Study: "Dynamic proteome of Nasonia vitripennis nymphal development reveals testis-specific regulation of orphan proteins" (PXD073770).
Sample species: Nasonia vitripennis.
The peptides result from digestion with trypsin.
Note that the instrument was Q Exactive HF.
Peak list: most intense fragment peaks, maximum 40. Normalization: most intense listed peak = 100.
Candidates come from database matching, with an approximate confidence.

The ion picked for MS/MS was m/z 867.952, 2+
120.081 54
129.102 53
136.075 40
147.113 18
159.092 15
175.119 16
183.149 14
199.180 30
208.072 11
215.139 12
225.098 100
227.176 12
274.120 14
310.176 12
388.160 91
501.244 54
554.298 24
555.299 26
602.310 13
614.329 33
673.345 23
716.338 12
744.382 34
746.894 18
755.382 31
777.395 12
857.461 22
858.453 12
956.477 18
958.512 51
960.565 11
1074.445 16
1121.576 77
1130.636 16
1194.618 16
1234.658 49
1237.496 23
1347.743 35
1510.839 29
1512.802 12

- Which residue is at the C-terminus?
  Arginine, written R.

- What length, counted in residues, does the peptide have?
  Residues: 15.

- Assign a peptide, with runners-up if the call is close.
  SHYLLYTLAAAMQPR (confidence 99%)

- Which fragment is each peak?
  175.119: y1 +R; 602.310: y5; 673.345: y6 +A; 744.382: y7 +A; 857.461: y8 +L; 958.512: y9 +T; 1121.576: y10 +Y; 1234.658: y11 +L; 1347.743: y12 +L; 225.098: b2 +SH; 388.160: b3 +Y; 501.244: b4 +L; 614.329: b5 +L; 777.395: b6 +Y; 199.180: internal LL-CO; 215.139: internal TL; 227.176: internal LL; 274.120: internal AAM; 136.075: imm(Y)

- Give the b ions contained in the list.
  b2, b3, b4, b5 and b6.